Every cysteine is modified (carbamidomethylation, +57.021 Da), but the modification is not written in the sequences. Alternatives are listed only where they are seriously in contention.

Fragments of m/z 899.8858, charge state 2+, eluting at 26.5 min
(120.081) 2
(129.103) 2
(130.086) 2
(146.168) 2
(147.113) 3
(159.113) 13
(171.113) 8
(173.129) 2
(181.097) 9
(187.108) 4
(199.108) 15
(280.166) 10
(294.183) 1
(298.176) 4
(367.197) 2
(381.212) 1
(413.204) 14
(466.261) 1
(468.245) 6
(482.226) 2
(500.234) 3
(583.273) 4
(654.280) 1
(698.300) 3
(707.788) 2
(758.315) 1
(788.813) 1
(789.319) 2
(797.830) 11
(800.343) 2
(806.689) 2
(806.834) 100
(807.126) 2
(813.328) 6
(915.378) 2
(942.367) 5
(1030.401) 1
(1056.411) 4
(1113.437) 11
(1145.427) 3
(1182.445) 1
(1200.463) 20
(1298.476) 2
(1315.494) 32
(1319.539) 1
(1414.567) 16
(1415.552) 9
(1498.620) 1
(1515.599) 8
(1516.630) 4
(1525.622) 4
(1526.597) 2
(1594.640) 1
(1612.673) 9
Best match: SVPTVDSGNEDDDSSFK
P(correct): 0.99
Other possibilities: none found
Molecular formula: C73H111N19O34; Calculated mass: 1797.7541 Da; Explained intensity: 89%; Cleavages seen: 15 of 16; From protein: Eukaryotic translation initiation factor 5B (Eif5b, Q05D44); Residues: 209-225; Species: Mus musculus; Precursor neutral mass: 1797.757 Da; Residues the ladder does not order: S1-V2
Fragment ions:
- immonium F, 120.081
- y1-H2O, 129.103
- y1-NH3, 130.086
- y1, 147.113
- a2, 159.113
- int(PT-CO), 171.113
- int(PT-H2O), 181.097
- b2, 187.108
- int(PT), 199.108
- int(VPT-H2O), 280.166
- y2, 294.183
- int(VPT), 298.176
- b4-H2O, 367.197
- y3, 381.212
- int(PTVD), 413.204
- b5-H2O, 466.261
- y4, 468.245
- int(PTVDS), 500.234
- y5, 583.273
- y6, 698.300
- y13²⁺, 707.788
- y14²⁺, 758.315
- y15-H2O²⁺, 797.830
- y15²⁺, 806.834
- y7, 813.328
- y8, 942.367
- y9, 1056.411
- y10, 1113.437
- y11-H2O, 1182.445
- y11, 1200.463
- y12-NH3, 1298.476
- y12, 1315.494
- y13, 1414.567
- y14, 1515.599
- y15-H2O, 1594.640
- y15, 1612.673

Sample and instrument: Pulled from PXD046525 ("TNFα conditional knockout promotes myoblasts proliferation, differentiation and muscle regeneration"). Taxonomy: Mus musculus. Experimental condition: material: primary myoblasts; genotype: floxed control (Tnf flox); time: 2 days differentiation; extract: cytoplasmic protein fraction. For digestion, trypsin was used. Fragmentation was carried out by HCD, with Orbitrap Exploris 480 as the instrument.